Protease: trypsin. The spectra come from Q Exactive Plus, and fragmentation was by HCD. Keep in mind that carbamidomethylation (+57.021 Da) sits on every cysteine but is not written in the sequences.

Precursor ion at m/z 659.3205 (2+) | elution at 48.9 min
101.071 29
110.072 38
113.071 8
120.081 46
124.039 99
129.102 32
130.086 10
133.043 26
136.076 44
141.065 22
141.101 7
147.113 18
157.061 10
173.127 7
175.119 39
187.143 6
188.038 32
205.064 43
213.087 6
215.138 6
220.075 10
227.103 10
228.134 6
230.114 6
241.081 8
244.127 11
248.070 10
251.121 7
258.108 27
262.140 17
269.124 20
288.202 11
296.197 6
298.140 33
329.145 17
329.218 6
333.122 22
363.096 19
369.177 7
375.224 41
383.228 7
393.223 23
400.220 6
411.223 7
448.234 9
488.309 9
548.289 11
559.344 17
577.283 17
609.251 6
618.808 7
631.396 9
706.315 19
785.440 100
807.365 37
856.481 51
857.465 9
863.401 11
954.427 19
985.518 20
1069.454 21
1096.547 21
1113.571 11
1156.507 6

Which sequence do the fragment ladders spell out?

Charge 2+ and m/z 659.3205 put the neutral mass of the precursor at 1316.626 Da.

The y ions, taken from the C-terminus, build up from water plus a proton (19.018):
y1 147.113: +128.095 = K
y2 262.140: +115.027 = possibly D
y3 375.224: +113.084 = L/I
y4 488.309: +113.085 = L/I
y5 559.344: +71.035 = A
y7 785.440: +226.096 = a mass that would fit E + P
y8 856.481: +71.041 = A
y9 985.518: +129.037 = E
y10 1113.571: +128.053 = Q
MH+ - last y ion: 204.06 = a mass that would fit G + M(+15.99)

b series, read from the N-terminus, beginning at a proton (1.007):
b2 205.064: +204.057 = a mass that would fit G + M(+15.99)
b3 333.122: +128.058 = Q

Result: (204.057 Da)QEA(226.096 Da)ALL(115.027 Da)K, incomplete where a mass is shown. Leu and Ile weigh the same, so both are written L.

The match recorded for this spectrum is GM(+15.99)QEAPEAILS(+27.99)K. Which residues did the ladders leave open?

The gap of 204.057 is GM(+15.99), calculated 204.057.
The gap of 226.096 is PE, calculated 226.095.
The gap of 115.027 is S(+27.99), calculated 115.027.
The peptide's calculated mass is 1316.628 Da.

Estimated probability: 0.90
Peak labels:
785.440  y7
856.481  y8
205.064  b2
375.224  y3
298.140  int(EAP)
129.102  y1-H2O
101.071  imm. Q
393.223  y7++
333.122  b3
141.065  b2-CH4SO
1096.547  y10-NH3
985.518  y9
269.124  b3-CH4SO
147.113  y1
559.344  y5
329.145  int(QEA)
262.140  y2
548.289  y10-H2O++
244.127  y2-H2O
1113.571  y10
130.086  y1-NH3
488.309  y4
369.177  int(APEA)
411.223  int(PEAI)